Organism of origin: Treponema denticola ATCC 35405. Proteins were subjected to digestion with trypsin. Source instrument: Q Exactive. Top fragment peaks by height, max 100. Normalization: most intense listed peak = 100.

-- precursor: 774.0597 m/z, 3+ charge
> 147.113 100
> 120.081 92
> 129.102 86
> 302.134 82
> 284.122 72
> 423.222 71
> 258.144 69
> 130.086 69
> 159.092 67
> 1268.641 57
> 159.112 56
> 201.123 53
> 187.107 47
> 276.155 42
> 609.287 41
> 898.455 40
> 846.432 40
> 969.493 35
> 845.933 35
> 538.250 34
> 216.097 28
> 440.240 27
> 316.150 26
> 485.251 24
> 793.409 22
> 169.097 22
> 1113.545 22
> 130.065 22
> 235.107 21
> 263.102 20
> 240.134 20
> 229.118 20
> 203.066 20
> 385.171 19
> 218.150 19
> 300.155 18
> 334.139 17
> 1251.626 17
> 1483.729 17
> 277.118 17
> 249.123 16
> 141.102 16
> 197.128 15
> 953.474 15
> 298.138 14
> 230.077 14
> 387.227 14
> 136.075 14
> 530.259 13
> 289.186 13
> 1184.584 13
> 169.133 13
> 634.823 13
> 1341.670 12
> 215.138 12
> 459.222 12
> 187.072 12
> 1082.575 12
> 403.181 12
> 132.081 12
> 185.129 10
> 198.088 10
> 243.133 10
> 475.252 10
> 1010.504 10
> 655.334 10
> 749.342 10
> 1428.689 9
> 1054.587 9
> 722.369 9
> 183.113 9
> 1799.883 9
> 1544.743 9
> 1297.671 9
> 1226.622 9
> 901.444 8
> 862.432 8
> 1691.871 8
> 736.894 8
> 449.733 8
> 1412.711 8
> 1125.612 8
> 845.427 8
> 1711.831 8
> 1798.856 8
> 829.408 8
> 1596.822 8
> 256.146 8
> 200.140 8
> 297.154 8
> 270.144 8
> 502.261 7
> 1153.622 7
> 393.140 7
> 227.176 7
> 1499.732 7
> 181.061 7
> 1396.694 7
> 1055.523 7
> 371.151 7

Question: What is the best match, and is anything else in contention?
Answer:
#1 VSDLSQPWRPVFDAIADFEK [very strong]

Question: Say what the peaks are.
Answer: y1 147.113 | y2 276.155 | y3 423.222 | y4 538.250 | y5 609.287 | y6 722.369 | y7 793.409 | y11 1251.626 | y14²⁺ 845.933 | y16²⁺ 953.474 | b2 187.107 | b3 302.134 | y1-H2O 129.102 | y1-NH3 130.086 | y2-H2O 258.144 | y15-NH3²⁺ 901.444 | b2-H2O 169.097 | b3-H2O 284.122 | a2 159.112 | int PV-CO 169.133 | int LS-H2O 183.113 | int AI 185.129 | int DA 187.072 | int PV 197.128 | int SQ-H2O 198.088 | int LS 201.123 | int SD 203.066 | int SQ 216.097 | int DL 229.118 | int FD-CO 235.107 | int FE-CO 249.123 | int FD 263.102 | int FE 277.118 | int SDL-H2O 298.138 | int DAI 300.155 | int SDL 316.150 | int FDA 334.139 | int SDLS 403.181 | int PWR 440.240 | int PVFD 459.222 | int PVFDA 530.259 | Imm-F 120.081 | Imm-W 159.092 | y14²⁺ isotope 846.432

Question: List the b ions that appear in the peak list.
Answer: b2 and b3.